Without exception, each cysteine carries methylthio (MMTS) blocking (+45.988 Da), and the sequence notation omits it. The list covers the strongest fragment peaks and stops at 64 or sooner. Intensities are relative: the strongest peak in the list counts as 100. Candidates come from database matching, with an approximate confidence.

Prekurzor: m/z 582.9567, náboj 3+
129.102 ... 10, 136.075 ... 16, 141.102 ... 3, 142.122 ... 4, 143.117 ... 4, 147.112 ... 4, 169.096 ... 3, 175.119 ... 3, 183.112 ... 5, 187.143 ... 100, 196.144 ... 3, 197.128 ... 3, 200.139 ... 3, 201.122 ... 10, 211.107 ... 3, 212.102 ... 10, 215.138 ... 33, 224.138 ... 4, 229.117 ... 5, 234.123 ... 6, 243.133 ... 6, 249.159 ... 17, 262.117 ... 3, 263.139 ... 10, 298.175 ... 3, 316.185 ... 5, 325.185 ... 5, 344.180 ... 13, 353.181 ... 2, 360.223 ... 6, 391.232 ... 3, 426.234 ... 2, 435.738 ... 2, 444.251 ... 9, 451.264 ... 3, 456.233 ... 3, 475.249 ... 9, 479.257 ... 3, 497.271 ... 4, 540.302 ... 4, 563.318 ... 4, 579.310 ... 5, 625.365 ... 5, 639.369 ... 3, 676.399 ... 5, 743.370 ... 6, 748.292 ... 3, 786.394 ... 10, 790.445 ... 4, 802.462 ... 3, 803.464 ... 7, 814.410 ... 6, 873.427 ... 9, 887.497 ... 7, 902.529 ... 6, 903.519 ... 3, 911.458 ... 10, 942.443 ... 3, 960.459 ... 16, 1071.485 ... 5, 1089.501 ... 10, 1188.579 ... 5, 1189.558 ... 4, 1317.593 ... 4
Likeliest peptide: MKNDYLAPAYEYLR
Match probability: 90%
Modifications: none; Molecular formula: C80H119N19O23S; Theoretical neutral mass: 1745.8447 Da; Mass error: +2.0 ppm; Matched intensity: 10%; Bond coverage: 5 of 13
Peak identities: 136.075 immonium Y | 175.119 y1 | 451.264 y3 | 456.233 y7^2+ | 743.370 y5 | 814.410 y6 | 911.458 y7

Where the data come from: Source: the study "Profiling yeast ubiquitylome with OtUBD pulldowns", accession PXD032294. Species sampled: Saccharomyces cerevisiae. Sample conditions: material: whole cell lysate, affinity pulldown eluate; medium: YPD; time: mid-exponential phase. The digest was prepared with trypsin. Instrument = Q Exactive.